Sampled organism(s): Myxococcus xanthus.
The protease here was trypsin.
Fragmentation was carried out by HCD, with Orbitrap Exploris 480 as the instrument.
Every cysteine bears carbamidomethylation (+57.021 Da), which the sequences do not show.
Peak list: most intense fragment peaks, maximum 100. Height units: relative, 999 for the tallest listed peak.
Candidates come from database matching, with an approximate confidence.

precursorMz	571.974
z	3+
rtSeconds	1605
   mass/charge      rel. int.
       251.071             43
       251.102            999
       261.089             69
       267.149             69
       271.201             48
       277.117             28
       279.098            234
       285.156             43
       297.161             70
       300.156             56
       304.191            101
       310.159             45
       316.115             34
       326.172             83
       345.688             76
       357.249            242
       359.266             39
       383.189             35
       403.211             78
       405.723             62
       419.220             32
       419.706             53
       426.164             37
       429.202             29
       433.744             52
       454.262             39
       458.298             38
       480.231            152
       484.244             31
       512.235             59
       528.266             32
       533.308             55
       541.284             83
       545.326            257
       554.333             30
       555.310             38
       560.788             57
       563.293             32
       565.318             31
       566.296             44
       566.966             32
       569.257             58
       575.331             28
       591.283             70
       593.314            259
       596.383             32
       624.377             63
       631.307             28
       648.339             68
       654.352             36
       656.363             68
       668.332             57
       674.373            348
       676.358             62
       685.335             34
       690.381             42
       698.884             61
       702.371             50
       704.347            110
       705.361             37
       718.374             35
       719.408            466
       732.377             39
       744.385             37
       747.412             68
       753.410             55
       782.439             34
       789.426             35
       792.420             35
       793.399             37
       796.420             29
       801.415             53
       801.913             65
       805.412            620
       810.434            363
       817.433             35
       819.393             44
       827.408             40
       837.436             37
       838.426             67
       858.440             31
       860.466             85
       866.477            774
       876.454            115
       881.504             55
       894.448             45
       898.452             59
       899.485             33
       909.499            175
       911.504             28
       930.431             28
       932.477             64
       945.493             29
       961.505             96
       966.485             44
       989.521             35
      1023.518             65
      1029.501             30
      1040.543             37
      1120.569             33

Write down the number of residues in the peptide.
Number of residues: 16.

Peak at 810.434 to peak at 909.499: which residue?
The gap comes to 99.065. The residue that fits is valine (V), residue mass 99.068.

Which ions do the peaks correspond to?
359.266 → y3
545.326 → y5
674.373 → y6
805.412 → y7
403.211 → y7^2
961.505 → y9
793.399 → y15^2
454.262 → b4
624.377 → b6
753.410 → b7
810.434 → b8
405.723 → b8^2
909.499 → b9
1040.543 → b10
656.363 → y6-18
792.420 → b8-18
1023.518 → b10-17
782.439 → a8
881.504 → a9
566.296 → prec-17^3
300.156 → internal-LGE
316.115 → internal-EGE
326.172 → internal-LPD
512.235 → internal-PDLGE
569.257 → internal-PDLGEG

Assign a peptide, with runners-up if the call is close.
  KLPDLGEGVMEGELVK 99%

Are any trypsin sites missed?
Cleavage did not occur after K1; the total is 1.

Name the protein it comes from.
Dihydrolipoamide acetyltransferase component of pyruvate dehydrogenase complex (BHS09_20760, A0AAE6G1K5), residues 7 to 22; it is shared, with other genes numbering 2.

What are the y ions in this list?
y3, y5, y6, y7, y9 and y15.

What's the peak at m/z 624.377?
The peak at m/z 624.377 is the ion b6, which here means the first 6 residues (KLPDLG), charge 1+.